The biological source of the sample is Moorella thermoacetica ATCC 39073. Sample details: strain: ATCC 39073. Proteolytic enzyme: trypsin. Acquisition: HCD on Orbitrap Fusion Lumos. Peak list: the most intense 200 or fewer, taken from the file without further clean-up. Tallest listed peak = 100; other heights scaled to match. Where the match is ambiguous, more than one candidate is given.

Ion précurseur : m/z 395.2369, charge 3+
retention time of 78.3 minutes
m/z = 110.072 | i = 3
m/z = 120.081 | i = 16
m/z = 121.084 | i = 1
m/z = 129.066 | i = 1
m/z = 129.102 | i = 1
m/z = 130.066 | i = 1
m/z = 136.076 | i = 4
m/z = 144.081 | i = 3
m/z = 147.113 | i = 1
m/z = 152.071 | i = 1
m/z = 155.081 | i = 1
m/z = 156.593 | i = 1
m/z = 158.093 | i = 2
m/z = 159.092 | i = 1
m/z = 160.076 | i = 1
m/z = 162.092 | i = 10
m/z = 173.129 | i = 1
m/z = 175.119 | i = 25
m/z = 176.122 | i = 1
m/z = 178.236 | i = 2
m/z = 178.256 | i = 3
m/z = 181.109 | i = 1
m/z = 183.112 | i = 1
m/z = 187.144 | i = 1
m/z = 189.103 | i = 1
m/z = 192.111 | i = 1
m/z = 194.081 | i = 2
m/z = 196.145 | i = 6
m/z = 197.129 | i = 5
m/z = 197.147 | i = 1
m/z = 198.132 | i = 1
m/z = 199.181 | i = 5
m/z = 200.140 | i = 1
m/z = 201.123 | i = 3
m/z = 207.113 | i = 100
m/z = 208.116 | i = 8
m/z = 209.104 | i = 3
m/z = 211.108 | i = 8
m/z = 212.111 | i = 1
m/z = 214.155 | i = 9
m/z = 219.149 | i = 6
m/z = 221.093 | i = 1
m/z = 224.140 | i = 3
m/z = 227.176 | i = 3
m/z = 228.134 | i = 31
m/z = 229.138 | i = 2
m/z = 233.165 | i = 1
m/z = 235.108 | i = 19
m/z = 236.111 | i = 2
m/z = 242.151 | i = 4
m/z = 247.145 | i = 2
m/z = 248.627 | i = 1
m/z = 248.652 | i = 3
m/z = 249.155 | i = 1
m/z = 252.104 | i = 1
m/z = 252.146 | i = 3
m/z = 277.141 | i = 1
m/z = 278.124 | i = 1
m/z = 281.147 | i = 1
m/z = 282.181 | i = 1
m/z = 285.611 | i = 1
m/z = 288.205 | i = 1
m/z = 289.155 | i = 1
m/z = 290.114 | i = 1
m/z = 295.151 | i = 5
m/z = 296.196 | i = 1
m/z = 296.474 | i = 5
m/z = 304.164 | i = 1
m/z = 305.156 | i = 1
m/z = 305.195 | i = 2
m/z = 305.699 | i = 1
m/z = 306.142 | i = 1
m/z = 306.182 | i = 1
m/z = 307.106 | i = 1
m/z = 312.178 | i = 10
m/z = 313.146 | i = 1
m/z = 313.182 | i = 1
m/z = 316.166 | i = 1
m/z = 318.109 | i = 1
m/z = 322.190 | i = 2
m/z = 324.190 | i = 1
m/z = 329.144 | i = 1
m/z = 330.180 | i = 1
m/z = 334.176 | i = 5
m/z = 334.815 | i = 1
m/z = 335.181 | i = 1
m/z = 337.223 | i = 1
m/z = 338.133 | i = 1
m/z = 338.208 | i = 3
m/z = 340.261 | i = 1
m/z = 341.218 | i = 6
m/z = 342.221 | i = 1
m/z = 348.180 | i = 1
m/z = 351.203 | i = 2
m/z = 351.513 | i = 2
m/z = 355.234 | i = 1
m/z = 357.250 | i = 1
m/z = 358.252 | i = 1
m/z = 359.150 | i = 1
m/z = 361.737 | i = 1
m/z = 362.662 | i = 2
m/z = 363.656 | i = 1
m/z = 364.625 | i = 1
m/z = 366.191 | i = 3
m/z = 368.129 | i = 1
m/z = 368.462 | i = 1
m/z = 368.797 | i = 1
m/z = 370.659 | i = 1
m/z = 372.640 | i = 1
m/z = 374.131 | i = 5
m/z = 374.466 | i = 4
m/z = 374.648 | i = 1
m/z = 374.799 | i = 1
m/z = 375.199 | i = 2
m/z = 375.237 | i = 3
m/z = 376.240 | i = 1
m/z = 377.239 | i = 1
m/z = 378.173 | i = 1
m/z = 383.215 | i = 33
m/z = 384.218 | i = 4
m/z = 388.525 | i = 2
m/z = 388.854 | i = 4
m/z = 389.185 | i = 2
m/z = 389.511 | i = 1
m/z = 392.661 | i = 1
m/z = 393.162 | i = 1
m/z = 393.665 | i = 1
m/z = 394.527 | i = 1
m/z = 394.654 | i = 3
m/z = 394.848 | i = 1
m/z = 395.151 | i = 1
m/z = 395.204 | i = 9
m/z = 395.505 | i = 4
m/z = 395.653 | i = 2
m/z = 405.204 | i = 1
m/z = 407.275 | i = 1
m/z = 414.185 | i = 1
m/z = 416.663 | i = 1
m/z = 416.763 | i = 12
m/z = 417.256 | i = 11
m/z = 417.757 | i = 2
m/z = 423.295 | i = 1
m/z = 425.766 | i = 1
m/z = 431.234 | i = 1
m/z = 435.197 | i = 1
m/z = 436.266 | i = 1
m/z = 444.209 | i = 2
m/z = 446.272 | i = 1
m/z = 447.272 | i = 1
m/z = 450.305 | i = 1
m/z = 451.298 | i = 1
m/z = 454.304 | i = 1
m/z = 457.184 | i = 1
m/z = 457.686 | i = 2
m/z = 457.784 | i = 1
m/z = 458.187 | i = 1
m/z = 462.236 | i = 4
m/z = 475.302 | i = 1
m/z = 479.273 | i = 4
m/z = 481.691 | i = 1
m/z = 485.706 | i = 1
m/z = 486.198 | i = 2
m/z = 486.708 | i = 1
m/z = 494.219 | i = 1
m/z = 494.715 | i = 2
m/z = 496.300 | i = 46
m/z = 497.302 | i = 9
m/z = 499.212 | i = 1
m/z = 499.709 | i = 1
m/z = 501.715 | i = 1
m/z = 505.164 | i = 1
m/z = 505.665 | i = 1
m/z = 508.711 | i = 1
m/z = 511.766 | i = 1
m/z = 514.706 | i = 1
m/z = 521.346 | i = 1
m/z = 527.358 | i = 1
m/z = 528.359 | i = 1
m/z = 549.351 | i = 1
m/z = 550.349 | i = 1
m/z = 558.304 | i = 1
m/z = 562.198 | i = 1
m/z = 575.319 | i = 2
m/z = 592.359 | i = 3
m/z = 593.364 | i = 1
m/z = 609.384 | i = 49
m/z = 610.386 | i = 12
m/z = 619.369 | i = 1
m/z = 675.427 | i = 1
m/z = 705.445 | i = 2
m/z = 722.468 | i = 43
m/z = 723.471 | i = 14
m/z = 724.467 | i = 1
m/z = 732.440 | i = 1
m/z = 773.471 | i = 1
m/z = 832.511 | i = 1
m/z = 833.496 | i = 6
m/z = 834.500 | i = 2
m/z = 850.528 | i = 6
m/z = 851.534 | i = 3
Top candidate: SFVQILLAHR (very high)
PTMs: none; Matched intensity: 72%; Bond coverage: 8 of 9; Precursor neutral mass: 1182.689 Da
Fragment ions:
- 110.072: immonium H
- 120.081: immonium F
- 121.084: immonium F 13C
- 156.593: y2(2+)
- 158.093: y1-NH3
- 175.119: y1
- 176.122: y1 13C
- 181.109: internal AH-CO
- 192.111: y3(2+)
- 199.181: internal IL-CO
- 200.140: internal VQ-CO
- 207.113: a2
- 208.116: a2 13C
- 209.104: internal AH
- 214.155: internal QI-CO
- 219.149: internal FV-CO
- 227.176: internal IL
- 228.134: internal VQ
- 229.138: internal VQ 13C
- 235.108: b2
- 236.111: b2 13C
- 242.151: internal QI
- 247.145: internal FV
- 248.652: y4(2+)
- 249.155: y4(2+) 13C
- 295.151: y2-NH3
- 305.195: y5(2+)
- 305.699: y5(2+) 13C
- 306.182: a3
- 312.178: y2
- 313.182: y2 13C
- 316.166: b3-H2O
- 322.190: internal LAH
- 334.176: b3
- 335.181: b3 13C
- 340.261: internal ILL
- 341.218: internal VQI
- 342.221: internal VQI 13C
- 355.234: internal QIL
- 361.737: y6(2+)
- 366.191: y3-NH3
- 383.215: y3
- 384.218: y3 13C
- 417.256: y7-NH3(2+)
- 417.757: y7-NH3(2+) 13C
- 425.766: y7(2+)
- 454.304: internal VQIL
- 462.236: b4
- 475.302: y8(2+)
- 479.273: y4-NH3
- 496.300: y4
- 497.302: y4 13C
- 575.319: b5
- 592.359: y5-NH3
- 593.364: y5-NH3 13C
- 609.384: y5
- 610.386: y5 13C
- 705.445: y6-NH3
- 722.468: y6
- 723.471: y6 13C
- 833.496: y7-NH3
- 834.500: y7-NH3 13C
- 850.528: y7
- 851.534: y7 13C